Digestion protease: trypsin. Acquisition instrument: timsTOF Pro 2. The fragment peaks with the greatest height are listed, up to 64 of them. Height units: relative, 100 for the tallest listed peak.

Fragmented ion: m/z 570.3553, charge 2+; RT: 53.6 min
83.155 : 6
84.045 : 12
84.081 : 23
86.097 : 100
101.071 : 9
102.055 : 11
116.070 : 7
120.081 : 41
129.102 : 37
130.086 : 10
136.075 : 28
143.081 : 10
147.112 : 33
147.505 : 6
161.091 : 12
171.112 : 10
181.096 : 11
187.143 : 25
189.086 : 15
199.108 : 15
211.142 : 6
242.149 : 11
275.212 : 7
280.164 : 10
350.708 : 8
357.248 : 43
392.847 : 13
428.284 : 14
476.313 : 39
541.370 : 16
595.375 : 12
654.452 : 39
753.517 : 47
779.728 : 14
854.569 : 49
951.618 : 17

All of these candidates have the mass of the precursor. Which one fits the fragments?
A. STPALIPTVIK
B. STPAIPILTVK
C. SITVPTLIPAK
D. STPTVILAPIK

Candidate D: STPTVILAPIK. For the b and y ions, the match counts are 5 for A, 5 for B, 3 for C and 10 for D.

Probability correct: 99%
Annotated peaks:
mz,ion
84.081,immonium K-NH3
86.097,immonium L/I
129.102,y1-H2O
130.086,y1-NH3
147.112,y1
161.091,a2
171.112,int. TP-CO
181.096,int. TP-H2O
189.086,b2
199.108,int. TP
211.142,int. PI
357.248,y3
428.284,y4
476.313,y9(2+)
541.370,y5
595.375,int. PTVILA
654.452,y6
753.517,y7
854.569,y8
951.618,y9